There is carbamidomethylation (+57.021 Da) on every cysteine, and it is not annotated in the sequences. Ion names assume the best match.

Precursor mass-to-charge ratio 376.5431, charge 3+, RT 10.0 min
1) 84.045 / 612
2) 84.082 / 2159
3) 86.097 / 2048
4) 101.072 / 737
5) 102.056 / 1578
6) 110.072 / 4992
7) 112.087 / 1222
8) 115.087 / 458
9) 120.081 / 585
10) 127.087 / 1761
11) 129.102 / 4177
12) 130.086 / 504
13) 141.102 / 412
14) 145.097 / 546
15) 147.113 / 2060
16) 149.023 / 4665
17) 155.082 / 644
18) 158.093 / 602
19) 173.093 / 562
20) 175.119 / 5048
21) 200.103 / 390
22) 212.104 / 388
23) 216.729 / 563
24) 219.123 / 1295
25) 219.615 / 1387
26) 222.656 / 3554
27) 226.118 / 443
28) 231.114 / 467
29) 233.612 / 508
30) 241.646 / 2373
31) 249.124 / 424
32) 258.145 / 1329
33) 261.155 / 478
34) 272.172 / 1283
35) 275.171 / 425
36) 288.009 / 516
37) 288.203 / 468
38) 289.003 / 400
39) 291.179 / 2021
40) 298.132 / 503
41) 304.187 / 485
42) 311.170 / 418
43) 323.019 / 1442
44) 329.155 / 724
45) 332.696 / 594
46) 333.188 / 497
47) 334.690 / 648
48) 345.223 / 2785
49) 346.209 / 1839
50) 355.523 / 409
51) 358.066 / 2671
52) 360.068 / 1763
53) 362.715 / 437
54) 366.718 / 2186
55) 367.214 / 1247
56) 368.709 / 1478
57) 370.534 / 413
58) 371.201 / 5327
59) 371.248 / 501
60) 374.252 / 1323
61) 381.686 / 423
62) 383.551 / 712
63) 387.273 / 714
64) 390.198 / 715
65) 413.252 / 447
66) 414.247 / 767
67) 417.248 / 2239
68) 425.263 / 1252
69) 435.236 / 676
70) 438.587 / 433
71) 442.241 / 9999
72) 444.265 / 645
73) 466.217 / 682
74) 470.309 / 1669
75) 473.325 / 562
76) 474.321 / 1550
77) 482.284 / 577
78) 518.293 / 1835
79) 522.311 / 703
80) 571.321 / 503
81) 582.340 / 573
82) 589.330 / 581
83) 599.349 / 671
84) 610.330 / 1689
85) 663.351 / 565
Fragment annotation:
imm(Q-NH3) 84.045
imm(K-NH3) 84.082
imm(Q) 101.072
imm(R-NH3) 112.087
b2-NH3^2 120.081
y1-H2O 129.102
y1-NH3 130.086
y1 147.113
y2-NH3 258.145
y2 275.171
y7-H2O^2 334.690
y3 346.209
b3 371.201
a4 414.247
y4 417.248
b4 442.241
y5 518.293
y6-H2O 571.321
a6 582.340
y6 589.330
b6 610.330
Candidate sequences:
#1 RVDAPATAAQK [firm]
Mods: none | Chemical formula: C47H82N16O16 | Calculated monoisotopic mass: 1126.6095 Da | Error: -1.8 ppm | Protein: Phosphoglucomutase (pgm, Q0RPE8) | Organism: Frankia alni | Measured neutral mass: 1126.607 Da

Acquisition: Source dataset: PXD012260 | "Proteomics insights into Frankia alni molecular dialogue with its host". The sample is from Frankia alni ACN14a. Sample details: strain: ACN14a. The digest was prepared with trypsin. What were the spectra measured on? Q Exactive.